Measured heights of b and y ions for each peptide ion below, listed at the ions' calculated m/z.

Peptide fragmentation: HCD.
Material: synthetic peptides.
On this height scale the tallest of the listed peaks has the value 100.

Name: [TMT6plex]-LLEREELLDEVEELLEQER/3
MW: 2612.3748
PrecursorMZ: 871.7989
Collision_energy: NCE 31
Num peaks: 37
175.119 18 y1
304.162 3 y2
343.254 5 b1
371.245 4 b4^2
432.220 13 y3
435.766 4 b5^2
456.338 3 b2
500.287 16 b6^2
556.829 8 b7^2
561.263 12 y4
585.381 4 b3
613.371 13 b8^2
670.885 100 b9^2
674.347 16 y5
735.406 32 b10^2
784.940 22 b11^2
787.431 15 y6
849.462 29 b12^2
913.983 36 b13^2
916.473 18 y7
970.525 22 b14^2
999.567 1 b6
1015.008 5 y16^2
1027.067 13 b15^2
1045.516 23 y8
1091.588 14 b16^2
1112.651 2 b7
1136.071 6 y18^2
1144.584 12 y9
1220.139 12 b18^2
1225.735 3 b8
1273.627 41 y10
1340.762 3 b9
1388.654 8 y11
1469.805 2 b10
1501.738 3 y12
1568.873 1 b11

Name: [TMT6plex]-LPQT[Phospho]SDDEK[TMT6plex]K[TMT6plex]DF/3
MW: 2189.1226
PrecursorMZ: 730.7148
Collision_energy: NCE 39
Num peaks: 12
343.254 100 b1
440.307 3 b2
498.318 9 y4^2
562.839 31 y5^2
568.366 5 b3
620.353 22 y6^2
638.371 5 y3
677.866 4 y7^2
721.382 16 y8^2
924.445 3 y11^2
1124.672 1 y5
1354.725 1 y7

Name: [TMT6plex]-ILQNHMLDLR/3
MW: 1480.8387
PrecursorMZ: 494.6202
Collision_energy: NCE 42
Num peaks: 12
175.119 25 y1
288.203 100 y2
343.254 29 b1
392.710 1 y6^2
403.230 4 y3
418.253 6 b5^2
456.338 23 b2
516.314 8 y4
584.397 19 b3
647.354 11 y5
698.440 18 b4
784.413 2 y6

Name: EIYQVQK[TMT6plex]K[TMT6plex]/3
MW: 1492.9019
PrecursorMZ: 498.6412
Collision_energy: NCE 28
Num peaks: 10
243.134 11 b2
367.270 24 y2^2
376.276 15 y1
406.197 2 b3
431.300 90 y3^2
480.834 100 y4^2
534.256 3 b4
544.863 48 y5^2
626.395 79 y6^2
633.324 2 b5

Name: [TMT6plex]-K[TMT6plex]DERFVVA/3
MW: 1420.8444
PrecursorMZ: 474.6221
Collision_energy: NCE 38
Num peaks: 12
189.123 18 y2
294.218 11 b1^2
351.731 100 b2^2
416.252 29 b3^2
494.303 11 b4^2
567.837 12 b5^2
591.361 14 y5
617.371 18 b6^2
666.906 3 b7^2
702.455 3 b2
720.404 61 y6
835.431 9 y7

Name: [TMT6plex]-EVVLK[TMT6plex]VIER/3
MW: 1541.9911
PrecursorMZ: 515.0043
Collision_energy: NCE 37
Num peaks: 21
175.119 62 y1
304.162 7 y2
359.213 21 b1
417.246 3 y3
437.290 3 y5^2
458.281 21 b2
493.832 10 y6^2
514.349 100 b5^2
516.314 7 y4
543.366 14 y7^2
557.350 31 b3
563.884 69 b6^2
592.900 28 y8^2
620.426 34 b7^2
670.434 10 b4
684.947 69 b8^2
873.572 7 y5
986.656 7 y6
1027.692 3 b5
1085.724 10 y7
1184.793 3 y8

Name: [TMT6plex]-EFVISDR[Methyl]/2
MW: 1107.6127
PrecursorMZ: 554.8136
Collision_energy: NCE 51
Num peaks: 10
189.135 100 y1
304.162 5 y2
359.213 61 b1
391.194 4 y3
504.278 3 y4
506.281 40 b2
603.346 1 y5
605.350 14 b3
718.434 1 b4
750.414 2 y6

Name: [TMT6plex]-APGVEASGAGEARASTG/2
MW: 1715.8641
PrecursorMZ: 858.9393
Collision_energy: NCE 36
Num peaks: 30
177.087 3 y2
264.119 1 y3
301.207 100 b1
398.260 3 b2
455.282 7 b3
491.257 3 y5
554.350 11 b4
562.294 34 y6
683.393 12 b5
691.337 3 y7
691.865 9 b13^2
708.839 14 y16^2
748.358 7 y8
754.430 8 b6
770.899 2 b15^2
819.396 5 y9
821.423 1 b16^2
841.462 6 b7
876.417 11 y10
898.483 4 b8
963.449 15 y11
969.520 6 b9
1026.542 3 b10
1034.486 22 y12
1155.584 8 b11
1163.529 14 y13
1226.621 2 b12
1262.597 3 y14
1319.619 9 y15
1416.671 63 y16

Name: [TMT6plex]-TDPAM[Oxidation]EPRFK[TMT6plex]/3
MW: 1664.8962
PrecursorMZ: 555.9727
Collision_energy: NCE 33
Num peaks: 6
388.753 100 y4^2
446.245 64 b2
523.344 4 y2
610.837 64 y8^2
614.335 8 b4
890.413 8 b6